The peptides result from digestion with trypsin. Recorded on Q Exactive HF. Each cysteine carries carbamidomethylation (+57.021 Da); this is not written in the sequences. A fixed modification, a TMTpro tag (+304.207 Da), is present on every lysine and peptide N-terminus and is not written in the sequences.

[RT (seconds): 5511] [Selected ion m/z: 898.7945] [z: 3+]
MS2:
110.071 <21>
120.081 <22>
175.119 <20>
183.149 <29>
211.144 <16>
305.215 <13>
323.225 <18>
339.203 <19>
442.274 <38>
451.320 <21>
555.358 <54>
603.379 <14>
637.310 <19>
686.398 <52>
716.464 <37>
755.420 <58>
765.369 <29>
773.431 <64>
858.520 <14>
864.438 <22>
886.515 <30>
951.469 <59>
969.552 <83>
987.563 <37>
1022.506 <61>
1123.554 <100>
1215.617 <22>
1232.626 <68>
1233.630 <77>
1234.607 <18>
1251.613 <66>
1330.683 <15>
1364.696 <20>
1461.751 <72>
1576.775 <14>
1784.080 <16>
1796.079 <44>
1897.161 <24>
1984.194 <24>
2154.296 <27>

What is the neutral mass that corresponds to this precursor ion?
(m/z − 1.00728) × 3 = 2693.362 Da.

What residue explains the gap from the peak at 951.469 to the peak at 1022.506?
The distance between the peaks is 71.037, which fits the residue mass of alanine (A), 71.037.

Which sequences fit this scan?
{"HLMSLTMDPLQTASVQWFER": 0.99}

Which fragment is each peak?
110.071: immonium H | 120.081: immonium F | 175.119: y1+ | 183.149: internal PL-CO | 211.144: internal PL | 305.215: tag ion | 339.203: internal PLQ | 442.274: b1+ | 555.358: b2+ | 637.310: y4+ | 686.398: b3+ | 755.420: b4-H2O+ | 765.369: y5+ | 773.431: b4+ | 858.520: a5+ | 864.438: y6+ | 886.515: b5+ | 951.469: y7+ | 969.552: b6-H2O+ | 987.563: b6+ | 1022.506: y8+ | 1123.554: y9+ | 1215.617: b8-H2O+ | 1233.630: b8+ | 1251.613: y10+ | 1330.683: b9+ | 1364.696: y11+ | 1461.751: y12+ | 1576.775: y13+

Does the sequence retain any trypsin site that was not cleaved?
None.

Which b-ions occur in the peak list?
b1, b2, b3, b4, b5, b6, b8 and b9.

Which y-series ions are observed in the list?
y1, y4, y5, y6, y7, y8, y9, y10, y11, y12 and y13.

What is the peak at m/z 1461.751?
The ion observed at m/z 1461.751 is y12+. It represents the last 12 residues (PLQTASVQWFER), charge 1+.